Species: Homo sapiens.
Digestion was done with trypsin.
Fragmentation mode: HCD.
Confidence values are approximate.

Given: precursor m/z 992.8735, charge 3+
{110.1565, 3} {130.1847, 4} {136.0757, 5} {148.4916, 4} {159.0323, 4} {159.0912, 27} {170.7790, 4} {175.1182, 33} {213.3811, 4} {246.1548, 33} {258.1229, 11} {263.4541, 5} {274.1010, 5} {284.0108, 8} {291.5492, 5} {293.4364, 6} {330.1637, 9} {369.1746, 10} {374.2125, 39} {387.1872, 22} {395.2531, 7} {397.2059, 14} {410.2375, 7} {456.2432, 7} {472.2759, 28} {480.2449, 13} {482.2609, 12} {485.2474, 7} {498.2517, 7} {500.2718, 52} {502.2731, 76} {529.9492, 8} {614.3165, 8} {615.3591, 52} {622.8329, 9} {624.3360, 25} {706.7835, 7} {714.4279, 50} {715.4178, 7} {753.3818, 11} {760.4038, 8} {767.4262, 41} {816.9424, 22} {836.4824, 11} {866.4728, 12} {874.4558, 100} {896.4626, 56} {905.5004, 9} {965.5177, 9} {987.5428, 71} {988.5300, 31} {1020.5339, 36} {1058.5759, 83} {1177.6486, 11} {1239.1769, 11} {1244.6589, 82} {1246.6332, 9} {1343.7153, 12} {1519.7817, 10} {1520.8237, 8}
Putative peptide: LGSELPGLEPALQVDLVWALC(cam)VLQQAR via the M+1 peak
Estimated probability: 90%
Lower-ranked matches: -
Mods: carbamidomethylation on C21
Elemental formula: C134H219N35O39S
Theoretical neutral mass: 2974.5950 Da
Share of listed intensity explained: 78%
Cleavages seen: 17 of 26
Source protein: FAST kinase domain-containing protein 4 (TBRG4, Q969Z0)
Neutral mass: 2975.599 Da (M+1 peak)
Stretches of unproven order: L1-E4, P6-L8, P10-L12, Q13-D15
Marked peaks:
y7+ 874.4558
y9+ 1058.5759
y10+ 1244.6589
y4+ 502.2731
y8+ 987.5428
b9+ 896.4626
b5+ 500.2718
y5+ 615.3591
y6+ 714.4279
b8+ 767.4262
y3+ 374.2125
y2+ 246.1548
y1+ 175.1182
a5+ 472.2759
imm W 159.0912
int(PALQVD) 624.3360
b4+ 387.1872
int(ELPG) 397.2059
y11+ 1343.7153
b5-H2O+ 482.2609
b12+ 1177.6486
int(WA) 258.1229
b4-H2O+ 369.1746
b15+ 1519.7817
y10++ 622.8329
int(SEL) 330.1637
y10-NH3++ 614.3165
int(LQVD) 456.2432
int(PALQ) 410.2375
y4-NH3+ 485.2474
int(GSE) 274.1010